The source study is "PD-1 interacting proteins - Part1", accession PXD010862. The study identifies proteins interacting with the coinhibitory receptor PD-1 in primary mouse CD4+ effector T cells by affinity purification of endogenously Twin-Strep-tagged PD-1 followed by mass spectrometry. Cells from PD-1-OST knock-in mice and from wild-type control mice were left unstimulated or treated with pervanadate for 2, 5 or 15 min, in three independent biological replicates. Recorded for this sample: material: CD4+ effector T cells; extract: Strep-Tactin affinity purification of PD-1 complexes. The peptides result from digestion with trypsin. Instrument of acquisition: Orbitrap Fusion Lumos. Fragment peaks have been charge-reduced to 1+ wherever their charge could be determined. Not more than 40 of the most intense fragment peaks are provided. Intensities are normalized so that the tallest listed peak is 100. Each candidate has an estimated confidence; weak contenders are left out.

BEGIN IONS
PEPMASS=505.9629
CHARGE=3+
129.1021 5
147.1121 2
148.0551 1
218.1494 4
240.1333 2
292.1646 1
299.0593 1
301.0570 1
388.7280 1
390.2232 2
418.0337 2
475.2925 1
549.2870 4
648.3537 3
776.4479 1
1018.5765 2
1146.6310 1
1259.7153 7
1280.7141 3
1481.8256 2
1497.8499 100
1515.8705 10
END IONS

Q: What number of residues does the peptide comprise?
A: 13 amino acid residues.

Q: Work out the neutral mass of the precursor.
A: The neutral mass is 1514.867 Da, from (m/z − 1.00728) × 3.

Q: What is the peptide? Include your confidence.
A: QKLQLEKVTTEAK
Estimated probability: 0.99

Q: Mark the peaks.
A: 129.1021 y1-H2O, 147.1121 y1, 218.1494 y2, 240.1333 b2-NH3, 388.7280 y7++, 475.2925 b8-H2O++, 549.2870 y5, 648.3537 y6, 776.4479 y7, 1018.5765 y9, 1146.6310 y10, 1259.7153 y11, 1280.7141 b11-H2O, 1515.8705 prec